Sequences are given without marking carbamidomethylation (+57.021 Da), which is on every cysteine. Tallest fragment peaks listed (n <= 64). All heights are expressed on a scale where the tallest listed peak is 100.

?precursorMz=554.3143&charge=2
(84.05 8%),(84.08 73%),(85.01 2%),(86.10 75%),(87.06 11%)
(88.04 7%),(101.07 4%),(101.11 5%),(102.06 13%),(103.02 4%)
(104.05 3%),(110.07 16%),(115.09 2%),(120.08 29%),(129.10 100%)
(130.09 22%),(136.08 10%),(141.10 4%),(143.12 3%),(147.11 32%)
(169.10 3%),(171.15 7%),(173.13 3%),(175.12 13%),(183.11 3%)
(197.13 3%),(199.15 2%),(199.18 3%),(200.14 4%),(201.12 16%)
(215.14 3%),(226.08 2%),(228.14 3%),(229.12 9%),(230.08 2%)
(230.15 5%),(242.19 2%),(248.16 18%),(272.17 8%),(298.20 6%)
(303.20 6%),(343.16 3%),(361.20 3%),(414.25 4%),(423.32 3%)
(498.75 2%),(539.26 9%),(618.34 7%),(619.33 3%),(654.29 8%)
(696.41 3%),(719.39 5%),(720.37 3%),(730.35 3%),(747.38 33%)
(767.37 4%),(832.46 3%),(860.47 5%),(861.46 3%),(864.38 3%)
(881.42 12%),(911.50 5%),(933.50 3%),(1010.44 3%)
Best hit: RVTFNEITK (prob. 98%)
Molecular formula: C49H82N14O15
Monoisotopic mass: 1106.6084 Da
Mass error: +5.1 ppm
Explained intensity: 66%
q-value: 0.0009
Protein: DNA topoisomerase 1 (topA, Q1PYZ6)
Taxon: Kuenenia stuttgartiensis
Measured neutral mass: 1106.614 Da
Ions assigned: 84.05 is imm E-18 | 84.08 is imm K-17 | 86.10 is imm L/I | 87.06 is imm N | 101.11 is imm K | 102.06 is imm E | 120.08 is imm F | 129.10 is y(1)-18 | 130.09 is y(1)-17 | 147.11 is y(1) | 230.15 is y(2)-18 | 248.16 is y(2) | 618.34 is b(5) | 719.39 is a(6) | 730.35 is b(6)-17 | 747.38 is b(6) | 860.47 is b(7) | 933.50 is y(8)-18

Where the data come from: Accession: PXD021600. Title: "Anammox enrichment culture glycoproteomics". Organisms in this study: Candidatus Kuenenia stuttgartensis and Candidatus Brocadia sapporoensis. Recorded for this sample: material: enrichment culture biomass. Enzymatic digestion was performed using trypsin. Instrument = Q Exactive; fragmentation = HCD.